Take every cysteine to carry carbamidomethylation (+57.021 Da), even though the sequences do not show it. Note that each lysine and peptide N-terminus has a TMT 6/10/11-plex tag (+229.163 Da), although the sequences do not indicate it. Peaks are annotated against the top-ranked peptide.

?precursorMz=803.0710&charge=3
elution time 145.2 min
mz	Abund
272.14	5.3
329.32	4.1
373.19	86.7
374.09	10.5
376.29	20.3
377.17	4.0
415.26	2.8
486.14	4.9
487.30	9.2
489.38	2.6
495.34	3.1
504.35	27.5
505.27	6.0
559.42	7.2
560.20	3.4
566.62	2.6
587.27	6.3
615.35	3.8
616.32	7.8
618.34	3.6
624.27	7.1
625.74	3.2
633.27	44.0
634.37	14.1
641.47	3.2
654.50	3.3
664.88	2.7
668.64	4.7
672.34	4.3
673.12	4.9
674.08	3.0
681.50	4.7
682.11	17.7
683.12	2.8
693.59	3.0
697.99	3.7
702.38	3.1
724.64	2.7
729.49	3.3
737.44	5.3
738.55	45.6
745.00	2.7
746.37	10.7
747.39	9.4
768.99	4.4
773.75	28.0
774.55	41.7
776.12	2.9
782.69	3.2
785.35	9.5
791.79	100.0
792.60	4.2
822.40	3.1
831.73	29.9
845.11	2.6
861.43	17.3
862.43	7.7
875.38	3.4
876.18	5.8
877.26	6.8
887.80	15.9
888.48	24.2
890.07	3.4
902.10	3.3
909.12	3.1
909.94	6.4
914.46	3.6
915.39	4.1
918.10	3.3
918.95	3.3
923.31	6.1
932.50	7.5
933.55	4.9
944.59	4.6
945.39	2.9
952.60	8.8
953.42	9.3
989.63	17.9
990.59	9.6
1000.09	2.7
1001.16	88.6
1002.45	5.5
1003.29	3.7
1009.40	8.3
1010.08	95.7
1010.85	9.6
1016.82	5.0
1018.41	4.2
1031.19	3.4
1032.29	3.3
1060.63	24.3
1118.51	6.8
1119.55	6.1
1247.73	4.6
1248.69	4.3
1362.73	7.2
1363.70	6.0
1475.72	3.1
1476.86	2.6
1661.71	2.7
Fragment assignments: 376.29 -> y1+ +K, 504.35 -> y2+ +Q, 633.27 -> y3+ +E, 746.37 -> y4+ +I, 861.43 -> y5+ +D, 932.50 -> y6+ +A, 487.30 -> b2+ +EQ, 618.34 -> b3+ +M, 989.63 -> b6+ +EEI, 1118.51 -> b7+ +E, 1247.73 -> b8+ +E, 1362.73 -> b9+ +D, 682.11 -> b9++, 1475.72 -> b10+ +L, 738.55 -> b10++, 773.75 -> b11++ +A, 1661.71 -> b12+ +D, 831.73 -> b12++, 887.80 -> b13++ +I, 952.60 -> b14++ +E, 377.17 -> y1+ iso1, 505.27 -> y2+ iso1, 634.37 -> y3+ iso1, 862.43 -> y5+ iso1, 933.55 -> y6+ iso1, 990.59 -> b6+ iso1, 1248.69 -> b8+ iso1, 1363.70 -> b9+ iso1, 1476.86 -> b10+ iso1
What it could be:
1. EQMEEIEEDLADIEQK | secure
Modified residues: only the fixed ones | Molecular formula: C96[13C]8H169N21[15N]2O39S | Theoretical neutral mass: 2406.1878 Da | Intensity explained: 34% | Backbone bonds with an ion: 12 of 15 | Protein: Sir2 family protein (PAPYR_1829, A0ABQ8UUF3) | Protein positions: 10-25 | Organism: Paratrimastix pyriformis | Residues the ladder does not order: E1-Q2, E4-I6

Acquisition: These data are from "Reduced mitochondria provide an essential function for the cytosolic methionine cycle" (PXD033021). The sample was obtained from Paratrimastix pyriformis. Experimental condition: material: cells; tmt channels: differential centrifugation subcellular fractions (LOPIT). Digest: trypsin. Note that the data were acquired on Orbitrap Fusion with CID fragmentation. Fragment m/z values are accurate only to about 0.5.